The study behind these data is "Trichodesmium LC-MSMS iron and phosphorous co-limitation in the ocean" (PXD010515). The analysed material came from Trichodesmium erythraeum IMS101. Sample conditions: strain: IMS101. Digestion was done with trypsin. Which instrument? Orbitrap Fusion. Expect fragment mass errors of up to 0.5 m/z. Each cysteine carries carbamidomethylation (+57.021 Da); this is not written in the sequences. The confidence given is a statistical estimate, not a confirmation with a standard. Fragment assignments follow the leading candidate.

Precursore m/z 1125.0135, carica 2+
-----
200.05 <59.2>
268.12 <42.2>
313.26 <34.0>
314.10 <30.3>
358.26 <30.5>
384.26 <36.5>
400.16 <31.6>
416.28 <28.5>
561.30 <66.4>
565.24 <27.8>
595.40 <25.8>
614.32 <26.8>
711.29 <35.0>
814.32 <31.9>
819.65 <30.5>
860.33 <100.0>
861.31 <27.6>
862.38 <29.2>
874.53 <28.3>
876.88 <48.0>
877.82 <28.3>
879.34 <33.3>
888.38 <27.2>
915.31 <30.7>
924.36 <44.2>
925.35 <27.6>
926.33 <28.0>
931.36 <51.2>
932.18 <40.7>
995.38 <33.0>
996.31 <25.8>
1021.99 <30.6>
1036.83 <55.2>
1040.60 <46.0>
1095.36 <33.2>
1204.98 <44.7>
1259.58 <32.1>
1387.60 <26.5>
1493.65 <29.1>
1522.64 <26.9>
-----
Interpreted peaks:
924.36: y8
995.38: y9 +A
200.05: b2 +QA
313.26: b3 +L
400.16: b4 +S
595.40: y11-H2O^2
711.29: b7-NH3
925.35: y8 13C
996.31: y9 13C
Peptide matches:
#1 QALSQAEAGADIVAPSDMM(ox)DGR, probability 50%
#2 QALSQAEAGADIVAPSDM(ox)MDGR, probability 40%
Localization is not certain.
Source protein: Delta-aminolevulinic acid dehydratase (Tery_4608, Q10VZ2)
Position in protein: 160-181
Taxon: Trichodesmium erythraeum